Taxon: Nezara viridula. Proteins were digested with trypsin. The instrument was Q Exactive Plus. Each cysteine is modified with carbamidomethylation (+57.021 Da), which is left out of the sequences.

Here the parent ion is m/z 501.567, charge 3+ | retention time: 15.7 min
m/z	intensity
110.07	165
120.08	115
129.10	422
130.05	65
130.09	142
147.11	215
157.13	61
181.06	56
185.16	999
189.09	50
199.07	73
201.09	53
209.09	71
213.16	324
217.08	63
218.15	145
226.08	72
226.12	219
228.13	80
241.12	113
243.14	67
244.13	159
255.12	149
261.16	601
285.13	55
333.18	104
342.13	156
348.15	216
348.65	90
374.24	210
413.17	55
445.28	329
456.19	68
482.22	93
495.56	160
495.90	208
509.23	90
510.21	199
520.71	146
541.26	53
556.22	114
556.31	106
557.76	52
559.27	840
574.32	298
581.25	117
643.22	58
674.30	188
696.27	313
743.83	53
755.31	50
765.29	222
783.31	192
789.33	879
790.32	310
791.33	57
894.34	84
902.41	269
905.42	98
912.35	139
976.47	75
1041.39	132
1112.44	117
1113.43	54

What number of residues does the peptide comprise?
13 residues long.

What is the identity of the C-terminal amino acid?
Lysine, i.e. K.

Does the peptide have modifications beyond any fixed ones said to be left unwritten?
No modifications to list.

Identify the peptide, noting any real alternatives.
QNFHADSEEAINK
Posterior probability: 0.99

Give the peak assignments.
110.07 = imm. H, 120.08 = imm. F, 129.10 = y_1-H2O, 130.09 = y_1-NH3, 147.11 = y_1, 189.09 = internal-SE-CO, 199.07 = internal-SE-H2O, 201.09 = internal-EA, 217.08 = internal-SE, 226.08 = b_2-NH3, 228.13 = internal-IN, 243.14 = y_2-H2O, 244.13 = y_2-NH3, 255.12 = b_4-H2O 2+, 261.16 = y_2, 285.13 = internal-FH, 348.15 = b_6-H2O 2+, 374.24 = y_3, 445.28 = y_4, 456.19 = b_8-H2O 2+, 495.56 = p-H2O 3+, 495.90 = p-H2O 3+ isotope, 509.23 = b_4-H2O, 510.21 = b_4-NH3, 520.71 = b_9-H2O 2+, 556.22 = b_10-H2O 2+, 556.31 = y_5-H2O, 574.32 = y_5, 581.25 = b_5-NH3, 696.27 = b_6-NH3, 783.31 = b_7-NH3, 905.42 = y_8, 912.35 = b_8-NH3, 976.47 = y_9, 1041.39 = b_9-NH3
Probable co-eluting peptide: VLDDPEDAK (2+), giving 213.16 = b_2, 218.15 = y_2, 333.18 = y_3, 559.27 = y_5, 674.30 = y_6, 789.33 = y_7, 902.41 = y_8